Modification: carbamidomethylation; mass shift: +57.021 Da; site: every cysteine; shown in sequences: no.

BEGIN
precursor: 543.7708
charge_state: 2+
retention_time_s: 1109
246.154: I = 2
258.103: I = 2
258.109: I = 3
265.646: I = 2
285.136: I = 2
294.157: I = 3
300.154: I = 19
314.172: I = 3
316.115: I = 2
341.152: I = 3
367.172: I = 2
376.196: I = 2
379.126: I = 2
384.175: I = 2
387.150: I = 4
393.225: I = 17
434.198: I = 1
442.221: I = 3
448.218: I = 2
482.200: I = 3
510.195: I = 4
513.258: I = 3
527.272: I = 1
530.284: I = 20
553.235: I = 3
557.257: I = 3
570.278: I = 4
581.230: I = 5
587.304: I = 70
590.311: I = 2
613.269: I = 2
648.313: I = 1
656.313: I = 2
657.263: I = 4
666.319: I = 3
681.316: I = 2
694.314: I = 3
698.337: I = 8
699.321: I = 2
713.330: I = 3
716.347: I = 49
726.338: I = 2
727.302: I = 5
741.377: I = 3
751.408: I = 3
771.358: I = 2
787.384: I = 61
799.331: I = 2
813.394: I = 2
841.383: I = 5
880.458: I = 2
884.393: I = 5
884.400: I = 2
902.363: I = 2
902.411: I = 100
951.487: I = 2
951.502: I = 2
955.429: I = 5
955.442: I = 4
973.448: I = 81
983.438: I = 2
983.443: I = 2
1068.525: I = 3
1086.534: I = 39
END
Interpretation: LADAEGHFAR - very strong
Formula: C47H71N15O15; Calculated monoisotopic mass: 1085.5254 Da; Precursor error: +1.5 ppm; Share of listed intensity explained: 84%; Backbone bonds with an ion: 8 of 9; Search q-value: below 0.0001; Protein match: Probable branched-chain-amino-acid aminotransferase (CCNA_01818, A0A0H3CAD9); Location: 43-52; Protein's organism: Caulobacter vibrioides; Neutral mass: 1085.527 Da; Stretches of unproven order: A9-R10
Fragment matches:
246.154	y2
258.109	int(ADA)
285.136	int(HF)
294.157	y5²⁺
300.154	b3
316.115	int(DAE)
376.196	y3-NH3
387.150	int(ADAE)
393.225	y3
513.258	y4-NH3
530.284	y4
557.257	b6
570.278	y5-NH3
587.304	y5
666.319	a7
694.314	b7
698.337	y6-H2O
699.321	y6-NH3
716.347	y6
787.384	y7
813.394	a8
841.383	b8
884.400	y8-H2O
902.411	y8
955.442	y9-H2O
973.448	y9
1086.534	p

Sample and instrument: Taxonomy: Caulobacter vibrioides NA1000. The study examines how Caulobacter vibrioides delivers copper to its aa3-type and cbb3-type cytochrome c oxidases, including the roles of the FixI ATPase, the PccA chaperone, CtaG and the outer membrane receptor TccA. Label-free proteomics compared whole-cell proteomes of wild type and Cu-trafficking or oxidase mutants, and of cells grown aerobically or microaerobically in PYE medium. Sample details: strain: NA1000; material: whole cells. The proteins underwent trypsin digestion. Run on timsTOF Pro.